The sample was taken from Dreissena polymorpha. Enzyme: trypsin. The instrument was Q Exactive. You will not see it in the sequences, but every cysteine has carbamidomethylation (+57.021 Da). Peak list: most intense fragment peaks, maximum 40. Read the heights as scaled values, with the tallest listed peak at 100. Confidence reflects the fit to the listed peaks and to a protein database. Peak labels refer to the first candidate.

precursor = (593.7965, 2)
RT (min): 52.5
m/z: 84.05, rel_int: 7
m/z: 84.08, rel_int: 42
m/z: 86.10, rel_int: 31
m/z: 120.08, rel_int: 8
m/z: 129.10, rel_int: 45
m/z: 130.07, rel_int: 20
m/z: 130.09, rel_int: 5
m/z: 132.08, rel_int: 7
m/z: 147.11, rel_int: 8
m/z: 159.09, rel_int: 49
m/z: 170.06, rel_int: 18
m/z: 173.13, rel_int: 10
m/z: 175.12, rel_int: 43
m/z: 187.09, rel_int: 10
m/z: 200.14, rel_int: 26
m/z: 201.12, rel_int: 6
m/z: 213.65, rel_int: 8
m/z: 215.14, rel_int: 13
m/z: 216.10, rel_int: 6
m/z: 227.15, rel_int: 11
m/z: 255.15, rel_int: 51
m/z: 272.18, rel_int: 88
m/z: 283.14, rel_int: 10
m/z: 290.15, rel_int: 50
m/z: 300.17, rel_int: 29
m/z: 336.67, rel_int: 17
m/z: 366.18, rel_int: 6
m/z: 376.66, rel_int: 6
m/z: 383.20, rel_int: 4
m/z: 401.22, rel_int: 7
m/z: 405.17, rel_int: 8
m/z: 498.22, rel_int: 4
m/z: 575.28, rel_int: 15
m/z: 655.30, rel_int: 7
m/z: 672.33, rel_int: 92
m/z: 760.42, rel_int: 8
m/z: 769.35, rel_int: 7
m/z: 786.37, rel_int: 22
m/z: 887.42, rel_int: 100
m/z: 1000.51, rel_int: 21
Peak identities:
- 86.10: imm(L/I)
- 159.09: imm(W)
- 175.12: y1
- 215.14: LT internal
- 216.10: TN internal
- 272.18: a2
- 290.15: y2
- 300.17: b2
- 336.67: y6^2
- 401.22: b3
- 405.17: y3
- 575.28: y5
- 655.30: y6-17
- 672.33: y6
- 769.35: y7-17
- 786.37: y7
- 887.42: y8
- 1000.51: y9
What it could be:
- WLTNPGIDDR [0.99]
Mods: none
Elemental formula: C52H79N15O17
Precursor mass error: +0.5 ppm
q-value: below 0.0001
Protein: Vinculin (DPMN_012852, A0A9D4N7T8)
Position in protein: 376-385
Species: Dreissena polymorpha
Observed mass: 1185.578 Da
Order not fixed by the main ion series: G6-I7